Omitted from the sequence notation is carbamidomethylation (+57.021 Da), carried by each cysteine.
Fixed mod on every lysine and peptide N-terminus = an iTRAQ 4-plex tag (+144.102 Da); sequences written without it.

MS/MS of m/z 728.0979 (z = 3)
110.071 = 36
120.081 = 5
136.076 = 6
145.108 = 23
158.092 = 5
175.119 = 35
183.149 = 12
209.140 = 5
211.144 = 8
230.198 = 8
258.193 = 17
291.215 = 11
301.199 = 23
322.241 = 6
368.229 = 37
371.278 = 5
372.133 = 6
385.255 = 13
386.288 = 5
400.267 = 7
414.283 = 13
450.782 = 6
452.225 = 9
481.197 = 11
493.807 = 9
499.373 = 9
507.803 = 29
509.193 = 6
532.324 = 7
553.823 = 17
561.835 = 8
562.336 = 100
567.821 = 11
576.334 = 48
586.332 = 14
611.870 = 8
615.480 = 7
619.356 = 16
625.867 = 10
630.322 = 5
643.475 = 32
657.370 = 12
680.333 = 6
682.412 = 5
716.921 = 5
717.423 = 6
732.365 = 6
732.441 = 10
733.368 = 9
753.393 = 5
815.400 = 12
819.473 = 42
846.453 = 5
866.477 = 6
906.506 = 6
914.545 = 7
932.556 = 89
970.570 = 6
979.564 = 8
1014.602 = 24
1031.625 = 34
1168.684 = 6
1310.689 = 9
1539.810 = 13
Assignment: IIKPCNHVLSLSFPIR
Reliability: 0.99
Elemental formula: C95[13C]6H168N26[15N]2O23S | Monoisotopic mass: 2181.2700 Da | Error: +0.9 ppm | Explained intensity: 66% | Backbone bonds with an ion: 13 of 15 | From protein: Glutamate dehydrogenase 1, mitochondrial (Glud1, P26443) | Residues: 108-123 | Species: Mus musculus | Measured neutral mass: 2181.272 Da
Peak annotations: 110.07 immonium H | 120.08 immonium F | 145.11 tag ion | 158.09 y1-NH3 | 175.12 y1 | 183.15 int PI-CO | 211.14 int PI | 230.20 a1 | 258.19 b1 | 322.24 b3 2+ | 368.23 y3-NH3 | 371.28 b2 | 372.13 int PCN | 385.26 y3 | 386.29 int IK | 450.78 b5 2+ | 507.80 b6 2+ | 509.19 int PCNH | 532.32 y4 | 567.82 b7-NH3 2+ | 576.33 b7 2+ | 615.48 a3 | 619.36 y5 | 625.87 b8 2+ | 643.48 b3 | 682.41 b9 2+ | 716.92 b10-H2O 2+ | 717.42 b10-H2O 2+ iso1 | 732.44 y6 | 819.47 y7 | 906.51 y14 2+ | 914.55 y8-H2O | 932.56 y8 | 1014.60 b6 | 1031.63 y9 | 1168.68 y10 | 1539.81 y13

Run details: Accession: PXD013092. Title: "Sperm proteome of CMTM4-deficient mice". The origin of the sample is Mus musculus. Sample conditions: material: sperm; itraq mix: Cmtm4 knockout and wild type. Enzyme: trypsin. Measured on Q Exactive.